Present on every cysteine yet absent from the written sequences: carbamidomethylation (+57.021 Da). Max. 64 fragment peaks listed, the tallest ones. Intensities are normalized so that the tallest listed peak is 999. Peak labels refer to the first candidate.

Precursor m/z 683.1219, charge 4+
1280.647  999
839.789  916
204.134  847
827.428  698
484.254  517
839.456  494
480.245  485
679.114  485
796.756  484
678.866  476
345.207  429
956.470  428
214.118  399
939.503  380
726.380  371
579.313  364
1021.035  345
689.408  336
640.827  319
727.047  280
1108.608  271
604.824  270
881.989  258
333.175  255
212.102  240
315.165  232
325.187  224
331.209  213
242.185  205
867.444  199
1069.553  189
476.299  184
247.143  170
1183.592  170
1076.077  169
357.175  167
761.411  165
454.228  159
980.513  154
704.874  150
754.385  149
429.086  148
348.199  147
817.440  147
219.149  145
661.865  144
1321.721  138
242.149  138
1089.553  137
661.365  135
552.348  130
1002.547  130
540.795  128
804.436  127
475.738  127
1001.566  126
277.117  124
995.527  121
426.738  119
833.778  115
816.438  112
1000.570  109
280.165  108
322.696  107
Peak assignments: 204.134 = y2+, 333.175 = y3+, 480.245 = y4+, 579.313 = y5+, 726.380 = y6+, 827.428 = y7+, 956.470 = y8+, 1069.553 = y9+, 1183.592 = y10+, 1280.647 = y11+, 640.827 = y11++, 704.874 = y12++, 761.411 = y13++, 881.989 = y15++, 939.503 = y16++, 1021.035 = y17++, 1089.553 = y18++, 796.756 = y20+++, 839.456 = y21+++, 214.118 = b2+, 552.348 = b5+, 689.408 = b6+, 345.207 = b6++, 426.738 = b7++, 484.254 = b8++, 540.795 = b9++, 604.824 = b10++, 1321.721 = b11+, 661.365 = b11++, 1002.547 = b17++, 1076.077 = b18++, 315.165 = y3-H2O+, 816.438 = y14-H2O++, 325.187 = b3-NH3+, 475.738 = b8-NH3++, 678.866 = parent-NH3++++, 212.102 = internal PN, 219.149 = internal FV-CO, 242.149 = internal LQ, 242.185 = internal LK, 247.143 = internal FV, 277.117 = internal FE, 348.199 = internal PLH, 357.175 = internal DLQ, 454.228 = internal PNLE, 476.299 = internal KPLH, 661.865 = b11++ iso1, 679.114 = parent-NH3++++ iso1, 839.789 = y21+++ iso1
Ranked matches: {"NVKPLHYDLQLKPNLETFVFEGK": 0.99}
Precursor error: -0.1 ppm
Matched intensity: 86%
Backbone bonds with an ion: 19 of 22
Taxon: Nezara viridula
Observed mass: 2728.458 Da

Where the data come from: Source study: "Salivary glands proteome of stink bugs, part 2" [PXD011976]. The sample comes from Nezara viridula. Sample conditions: material: salivary glands; sex and stage: mature female; extract: soluble protein extract, trypsin digest. The peptides result from digestion with trypsin. Instrument used: Q Exactive Plus.